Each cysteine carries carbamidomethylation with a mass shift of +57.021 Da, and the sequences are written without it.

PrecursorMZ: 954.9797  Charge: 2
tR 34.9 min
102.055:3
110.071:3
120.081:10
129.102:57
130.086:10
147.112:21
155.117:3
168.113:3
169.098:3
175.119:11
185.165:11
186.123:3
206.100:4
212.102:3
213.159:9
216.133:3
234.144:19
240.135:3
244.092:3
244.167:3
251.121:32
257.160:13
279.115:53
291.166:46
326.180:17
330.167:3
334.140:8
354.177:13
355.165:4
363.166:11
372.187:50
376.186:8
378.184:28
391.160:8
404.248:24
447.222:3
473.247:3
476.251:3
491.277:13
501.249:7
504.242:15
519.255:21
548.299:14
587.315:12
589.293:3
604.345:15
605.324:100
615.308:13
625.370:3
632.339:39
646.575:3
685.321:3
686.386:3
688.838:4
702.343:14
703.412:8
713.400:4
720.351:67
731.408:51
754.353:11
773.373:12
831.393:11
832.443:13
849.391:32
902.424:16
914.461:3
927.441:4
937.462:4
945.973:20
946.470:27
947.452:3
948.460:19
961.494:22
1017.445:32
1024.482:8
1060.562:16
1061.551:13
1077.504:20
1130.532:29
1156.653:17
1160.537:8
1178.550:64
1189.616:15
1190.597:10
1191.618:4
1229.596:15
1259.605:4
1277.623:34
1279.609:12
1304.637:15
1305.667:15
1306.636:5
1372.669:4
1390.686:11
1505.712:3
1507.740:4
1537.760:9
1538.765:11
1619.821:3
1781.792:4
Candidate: KGADFLVTEVEN[Deamidated]GGSLGSK (99%)
Elemental formula: C82H133N21O31 | Theoretical neutral mass: 1907.9476 Da | Precursor mass error: -1.5 ppm | Matched intensity: 71% | Bond coverage: 17 of 18 | Protein match: Pyruvate kinase PKM (PKM, P14618) | Species: Homo sapiens | Neutral mass: 1907.945 Da | Residues whose order the peaks leave open: K1-G2
Fragment matches: imm. E = 102.055, imm. F = 120.081, y_1-H2O = 129.102, y_1-NH3 = 130.086, y_1 = 147.112, b_2-H2O = 168.113, b_2-NH3 = 169.098, int(LV-CO) = 185.165, b_2 = 186.123, int(LV) = 213.159, y_2-H2O = 216.133, y_2 = 234.144, b_3-NH3 = 240.135, int(GAD) = 244.092, b_3 = 257.160, y_3 = 291.166, int(VTE) = 330.167, int(ADF) = 334.140, b_4-H2O = 354.177, b_4-NH3 = 355.165, b_4 = 372.187, int(DFL) = 376.186, int(GADF) = 391.160, y_4 = 404.248, int(ADFL) = 447.222, y_5 = 491.277, b_5-H2O = 501.249, b_5 = 519.255, y_6 = 548.299, y_7-H2O = 587.315, a_6 = 604.345, y_7 = 605.324, b_6-NH3 = 615.308, b_6 = 632.339, y_8-H2O = 702.343, a_7 = 703.412, b_7-H2O = 713.400, y_8 = 720.351, b_7 = 731.408, y_9-H2O = 831.393, b_8 = 832.443, y_9 = 849.391, parent-H2O++ = 945.973, parent-NH3++ = 946.470, y_10 = 948.460, b_9 = 961.494, b_10 = 1060.562, y_11 = 1077.504, y_12-H2O = 1160.537, y_12 = 1178.550, b_11 = 1189.616, y_13-H2O = 1259.605, y_13 = 1277.623, b_12 = 1304.637, y_14 = 1390.686, b_15 = 1505.712, y_15 = 1537.760, y_15 M+1 = 1538.765

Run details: The material is from Homo sapiens. Conditions of this sample: run type: fraction series; strain: HCCLM3; material: cells; health: hepatocellular carcinoma; method: Q Exactive, data-dependent LC-MS/MS. The method of fragmentation was HCD.